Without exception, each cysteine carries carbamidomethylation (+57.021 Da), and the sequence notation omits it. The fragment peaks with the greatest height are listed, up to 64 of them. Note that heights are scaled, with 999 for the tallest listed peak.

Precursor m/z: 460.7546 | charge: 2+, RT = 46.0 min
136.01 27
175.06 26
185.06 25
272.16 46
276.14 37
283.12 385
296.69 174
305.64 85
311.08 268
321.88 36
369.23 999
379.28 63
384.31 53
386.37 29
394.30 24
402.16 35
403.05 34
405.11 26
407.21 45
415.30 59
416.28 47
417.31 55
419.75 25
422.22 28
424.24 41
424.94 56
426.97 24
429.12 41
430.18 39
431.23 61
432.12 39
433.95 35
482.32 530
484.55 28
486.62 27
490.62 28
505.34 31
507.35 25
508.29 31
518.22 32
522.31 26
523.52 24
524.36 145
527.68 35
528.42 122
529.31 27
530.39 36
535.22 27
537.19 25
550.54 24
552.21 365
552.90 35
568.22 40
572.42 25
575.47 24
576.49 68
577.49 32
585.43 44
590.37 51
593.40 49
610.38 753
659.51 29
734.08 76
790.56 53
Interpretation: YFQLPPR
Estimated confidence: firm
Modified residues: none | Elemental formula: C45H65N11O10 | Share of listed intensity explained: 63% | Backbone bonds with an ion: 5 of 6 | Stretches of unproven order: Y1-F2
Ions assigned:
* 175.06 = y1
* 272.16 = y2
* 369.23 = y3
* 482.32 = y4
* 610.38 = y5
* 305.64 = y5(2+)
* 311.08 = b2
* 552.21 = b4
* 422.22 = b3-NH3
* 535.22 = b4-NH3
* 283.12 = a2
* 524.36 = a4

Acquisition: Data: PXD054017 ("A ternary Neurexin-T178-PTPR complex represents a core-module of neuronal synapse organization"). Species listed for the study: Mus musculus and Rattus norvegicus. Conditions of this sample: material: brain membrane fraction; treatment: affinity purification with anti-CAC1E; method: Orbitrap Elite, CID top10. Proteolysis: trypsin. Fragmentation: CID. MS2 resolution: low (0.5 m/z tolerance).